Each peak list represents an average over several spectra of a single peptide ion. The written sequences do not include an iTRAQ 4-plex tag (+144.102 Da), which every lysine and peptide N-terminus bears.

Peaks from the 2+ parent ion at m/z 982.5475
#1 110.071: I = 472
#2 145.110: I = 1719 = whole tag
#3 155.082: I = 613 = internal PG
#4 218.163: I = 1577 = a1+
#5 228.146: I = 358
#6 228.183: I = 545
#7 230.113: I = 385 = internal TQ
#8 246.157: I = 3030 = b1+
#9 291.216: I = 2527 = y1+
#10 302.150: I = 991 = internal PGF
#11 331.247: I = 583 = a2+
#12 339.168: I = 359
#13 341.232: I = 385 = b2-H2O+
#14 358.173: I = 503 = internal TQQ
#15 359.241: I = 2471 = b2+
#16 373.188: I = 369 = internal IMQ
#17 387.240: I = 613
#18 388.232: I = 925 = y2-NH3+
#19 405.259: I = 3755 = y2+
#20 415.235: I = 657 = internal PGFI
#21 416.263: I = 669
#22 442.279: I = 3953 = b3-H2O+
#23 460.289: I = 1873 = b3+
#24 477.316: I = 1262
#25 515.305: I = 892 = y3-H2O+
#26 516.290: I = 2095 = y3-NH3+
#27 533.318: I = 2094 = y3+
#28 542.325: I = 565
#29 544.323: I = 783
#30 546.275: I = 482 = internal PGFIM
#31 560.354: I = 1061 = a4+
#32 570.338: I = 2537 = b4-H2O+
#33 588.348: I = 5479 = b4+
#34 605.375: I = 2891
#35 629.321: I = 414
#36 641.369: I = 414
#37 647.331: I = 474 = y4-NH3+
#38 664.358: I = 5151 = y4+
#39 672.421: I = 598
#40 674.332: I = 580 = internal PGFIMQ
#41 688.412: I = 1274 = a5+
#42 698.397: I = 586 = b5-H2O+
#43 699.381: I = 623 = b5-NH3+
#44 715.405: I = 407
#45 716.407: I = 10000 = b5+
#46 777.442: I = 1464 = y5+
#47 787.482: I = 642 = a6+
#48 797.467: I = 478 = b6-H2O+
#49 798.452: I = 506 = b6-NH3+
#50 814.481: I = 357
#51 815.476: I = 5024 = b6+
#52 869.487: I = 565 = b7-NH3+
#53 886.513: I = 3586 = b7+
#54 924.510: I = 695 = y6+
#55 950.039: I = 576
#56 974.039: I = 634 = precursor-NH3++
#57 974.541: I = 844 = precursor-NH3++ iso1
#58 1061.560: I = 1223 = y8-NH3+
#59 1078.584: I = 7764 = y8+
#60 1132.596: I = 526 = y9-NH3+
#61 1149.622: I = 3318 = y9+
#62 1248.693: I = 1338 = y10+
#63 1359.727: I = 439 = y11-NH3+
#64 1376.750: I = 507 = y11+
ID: TITQQVAPGFIMQNK
Reliability: 0.99
Monoisotopic mass: 1963.0805 Da
Cleavages seen: 13 of 14

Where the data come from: Sample from Plasmodium falciparum. Precursor fragmentation: HCD.